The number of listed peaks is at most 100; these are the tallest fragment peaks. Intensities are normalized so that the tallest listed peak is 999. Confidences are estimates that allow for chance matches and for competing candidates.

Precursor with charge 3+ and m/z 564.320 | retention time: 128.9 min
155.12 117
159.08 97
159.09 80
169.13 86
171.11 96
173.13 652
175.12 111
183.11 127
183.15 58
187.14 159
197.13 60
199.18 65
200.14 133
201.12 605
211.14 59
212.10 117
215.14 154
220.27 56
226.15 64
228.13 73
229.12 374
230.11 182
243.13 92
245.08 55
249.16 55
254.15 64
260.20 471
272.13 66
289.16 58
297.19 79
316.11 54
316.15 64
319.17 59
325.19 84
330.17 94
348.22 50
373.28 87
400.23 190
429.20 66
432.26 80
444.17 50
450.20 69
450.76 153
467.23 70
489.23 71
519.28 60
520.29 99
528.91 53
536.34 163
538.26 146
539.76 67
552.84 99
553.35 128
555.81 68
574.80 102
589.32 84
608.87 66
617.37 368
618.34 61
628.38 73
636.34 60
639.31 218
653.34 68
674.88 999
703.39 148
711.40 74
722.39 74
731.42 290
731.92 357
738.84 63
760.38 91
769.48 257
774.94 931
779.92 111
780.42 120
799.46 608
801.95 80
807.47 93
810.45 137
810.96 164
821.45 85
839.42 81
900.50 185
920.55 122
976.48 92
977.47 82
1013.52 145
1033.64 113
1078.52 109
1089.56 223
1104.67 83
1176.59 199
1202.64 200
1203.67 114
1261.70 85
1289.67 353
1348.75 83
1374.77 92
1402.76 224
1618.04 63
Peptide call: AASLDEALIRDYLIK (prob. 0.99)
Modifications: none
Chemical formula: C76H127N19O24
Matched intensity: 36%
Backbone bonds with an ion: 12 of 14
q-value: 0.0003
Residues the ladder does not order: R10-D11, I14-K15
Fragment ions: y3²⁺ (187.14); b3-H2O (212.10); b3 (230.11); y2 (260.20); SLD internal (316.15); b4-H2O (325.19); y3 (373.28); LDEA internal (429.20); y4 (536.34); y9²⁺ (552.84); y9²⁺+i (553.35); y10²⁺ (617.37); y11²⁺ (674.88); y12²⁺ (731.42); y12²⁺+i (731.92); y13²⁺ (774.94); y14-NH3²⁺ (801.95); y6 (807.47); y14²⁺ (810.45); y14²⁺+i (810.96); y7 (920.55); y8 (1033.64); y9 (1104.67); y11 (1348.75)

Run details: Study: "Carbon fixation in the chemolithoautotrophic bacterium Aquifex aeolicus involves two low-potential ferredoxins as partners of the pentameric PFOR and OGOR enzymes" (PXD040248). The sample was prepared from Aquifex aeolicus. Cells lysed, total soluble and membrane proteins solubilised in 5% SDS, trypsin digested on S-Trap micro columns; nano-LC C18 (EASY-spray) on Q Exactive Plus, top-10 data-dependent acquisition, Proteome Discoverer/Sequest search. Conditions of this sample: strain: VF5; material: cells; medium: SME mineral medium with H2/CO2 and thiosulfate; time: late exponential phase; extract: soluble fraction. For digestion, trypsin was used. The peptide ions were fragmented by HCD.